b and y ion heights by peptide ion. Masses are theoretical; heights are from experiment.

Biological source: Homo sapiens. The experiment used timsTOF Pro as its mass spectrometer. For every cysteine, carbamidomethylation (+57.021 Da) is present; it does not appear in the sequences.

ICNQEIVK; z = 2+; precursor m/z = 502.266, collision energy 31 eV
246.181 99% [y2]
274.122 45% [b2]
359.265 38% [y3]
488.308 82% [y4]
516.224 66% [b4]
645.266 42% [b5]
730.409 59% [y6]
758.350 46% [b6]
890.440 100% [y7]

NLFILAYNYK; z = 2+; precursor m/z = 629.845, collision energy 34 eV
375.203 65% [b3]
424.219 41% [y3]
658.320 46% [y5]
672.408 100% [b6]
771.404 62% [y6]
884.488 67% [y7]
1031.556 65% [y8]

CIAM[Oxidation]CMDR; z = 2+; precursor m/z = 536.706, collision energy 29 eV
274.122 70% [b2]
290.146 30% [y2]
581.217 77% [y4]
728.252 35% [y5]
783.266 52% [b6]
799.290 100% [y6]
912.374 39% [y7]

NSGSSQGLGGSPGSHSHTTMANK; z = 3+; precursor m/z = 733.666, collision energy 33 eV
346.136 67% [b4]
561.226 6% [b6]
634.296 56% [y12^2]
665.329 25% [y6]
677.812 58% [y13^2]
734.833 56% [y15^2]
791.376 64% [y16^2]
802.388 69% [y7]
819.886 94% [y17^2]
889.420 71% [y8]
927.432 62% [y19^2]
999.458 100% [y21^2]
1042.974 22% [y22^2]
1267.585 45% [y12]

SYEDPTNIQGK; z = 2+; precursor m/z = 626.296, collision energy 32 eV
332.193 75% [y3]
380.145 78% [b3]
445.277 53% [y4]
495.172 30% [b4]
559.320 39% [y5]
660.367 54% [y6]
757.420 75% [y7]
872.447 100% [y8]
1001.490 31% [y9]
1105.480 40% [b10]

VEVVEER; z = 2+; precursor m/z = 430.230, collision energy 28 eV
229.118 7% [b2]
304.162 15% [y2]
328.187 4% [b3]
433.204 25% [y3]
532.273 36% [y4]
631.341 100% [y5]
760.384 59% [y6]

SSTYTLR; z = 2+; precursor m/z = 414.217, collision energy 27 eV
288.203 57% [y2]
389.251 54% [y3]
552.314 100% [y4]
653.362 40% [y5]
740.394 51% [y6]

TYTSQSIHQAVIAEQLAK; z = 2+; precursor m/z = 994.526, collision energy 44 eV
459.293 100% [y4]
588.335 62% [y5]
942.562 63% [y9]
1046.490 51% [b9]
1070.620 45% [y10]
1207.679 54% [y11]
1320.763 33% [y12]
1400.717 57% [b13]

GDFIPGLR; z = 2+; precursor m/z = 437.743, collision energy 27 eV
320.124 14% [b3]
345.224 27% [y3]
442.277 100% [y4]
555.361 35% [y5]
702.430 10% [y6]

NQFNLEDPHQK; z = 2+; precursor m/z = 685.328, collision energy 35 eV
624.310 100% [y5]
753.353 65% [y6]
866.437 45% [y7]
980.480 7% [y8]
1127.548 50% [y9]

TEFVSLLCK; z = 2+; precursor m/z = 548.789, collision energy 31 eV
231.098 27% [b2]
307.143 57% [y2]
378.166 65% [b3]
420.228 48% [y3]
533.312 47% [y4]
620.344 62% [y5]
719.412 100% [y6]
866.480 38% [y7]
995.523 29% [y8]

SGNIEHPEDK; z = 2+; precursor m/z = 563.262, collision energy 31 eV
259.104 37% [b3]
391.182 100% [y3]
488.235 69% [y4]
625.294 58% [y5]
638.289 90% [b6]
754.337 72% [y6]
867.421 8% [y7]
979.412 63% [b9]
981.464 62% [y8]

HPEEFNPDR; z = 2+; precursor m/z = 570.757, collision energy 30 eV
648.310 100% [y5]
777.353 62% [y6]
906.395 32% [y7]
966.395 21% [b8]
1003.448 88% [y8]